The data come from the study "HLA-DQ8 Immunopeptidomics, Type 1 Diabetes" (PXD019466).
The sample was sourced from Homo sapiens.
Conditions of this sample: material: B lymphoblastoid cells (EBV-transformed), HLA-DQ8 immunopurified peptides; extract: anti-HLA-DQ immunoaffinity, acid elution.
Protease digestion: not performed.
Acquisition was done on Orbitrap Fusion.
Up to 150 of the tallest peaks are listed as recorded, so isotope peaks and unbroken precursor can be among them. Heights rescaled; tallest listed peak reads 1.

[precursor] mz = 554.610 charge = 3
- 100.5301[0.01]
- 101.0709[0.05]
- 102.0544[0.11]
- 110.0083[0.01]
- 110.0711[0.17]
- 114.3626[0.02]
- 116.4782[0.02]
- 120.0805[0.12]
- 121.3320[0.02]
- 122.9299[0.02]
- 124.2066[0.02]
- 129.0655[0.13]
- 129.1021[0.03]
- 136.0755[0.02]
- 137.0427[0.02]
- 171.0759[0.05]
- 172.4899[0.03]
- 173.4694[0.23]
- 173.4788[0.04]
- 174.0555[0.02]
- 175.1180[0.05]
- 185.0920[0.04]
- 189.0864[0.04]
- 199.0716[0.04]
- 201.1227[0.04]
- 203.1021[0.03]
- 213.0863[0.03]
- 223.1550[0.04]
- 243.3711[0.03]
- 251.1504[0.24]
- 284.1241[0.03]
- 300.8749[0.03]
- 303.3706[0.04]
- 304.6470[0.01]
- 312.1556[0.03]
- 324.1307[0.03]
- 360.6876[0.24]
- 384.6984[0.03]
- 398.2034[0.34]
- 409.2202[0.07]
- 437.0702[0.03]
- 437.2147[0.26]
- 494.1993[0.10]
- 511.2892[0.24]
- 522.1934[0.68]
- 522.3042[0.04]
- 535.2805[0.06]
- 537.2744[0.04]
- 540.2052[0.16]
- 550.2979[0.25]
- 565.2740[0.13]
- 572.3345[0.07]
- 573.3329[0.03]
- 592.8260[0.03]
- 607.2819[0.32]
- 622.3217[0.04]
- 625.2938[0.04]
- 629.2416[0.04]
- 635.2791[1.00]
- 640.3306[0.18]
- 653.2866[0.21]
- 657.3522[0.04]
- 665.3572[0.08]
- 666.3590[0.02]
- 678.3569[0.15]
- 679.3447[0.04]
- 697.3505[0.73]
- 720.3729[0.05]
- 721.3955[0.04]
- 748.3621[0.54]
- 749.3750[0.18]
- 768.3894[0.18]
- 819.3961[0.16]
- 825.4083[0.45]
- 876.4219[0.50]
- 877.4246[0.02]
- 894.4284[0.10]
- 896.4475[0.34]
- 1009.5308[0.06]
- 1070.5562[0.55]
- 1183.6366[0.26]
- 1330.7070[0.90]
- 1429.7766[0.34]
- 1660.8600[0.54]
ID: ESGEHIIAGAGELHLE [confident]
Modified residues: none
Calculated monoisotopic mass: 1660.8057 Da
Share of listed intensity explained: 56%
Cleavages seen: 9 of 15
Protein: Elongation factor 2 (EEF2, P13639)
Protein's organism: Homo sapiens
Order not fixed by the main ion series: E1-H5, H14-E16
Peaks accounted for:
  398.2034 y3
  511.2892 y4
  640.3306 y5
  697.3505 y6
  768.3894 y7
  384.6984 y7 2+
  825.4083 y8
  896.4475 y9
  1009.5308 y10
  540.2052 b5
  653.2866 b6
  894.4284 b9
  622.3217 y5-H2O
  679.3447 y6-H2O
  199.0716 b2-H2O
  522.1934 b5-H2O
  635.2791 b6-H2O
  748.3621 b7-H2O
  819.3961 b8-H2O
  876.4219 b9-H2O
  102.0544 a1
  189.0864 a2
  625.2938 a6
  101.0709 internal-AG-CO
  129.0655 internal-AG
  223.1550 internal-HI-CO
  251.1504 internal-HI
  324.1307 internal-GEH
  437.2147 internal-GEHI
  110.0711 imm H
  877.4246 b9-H2O M+1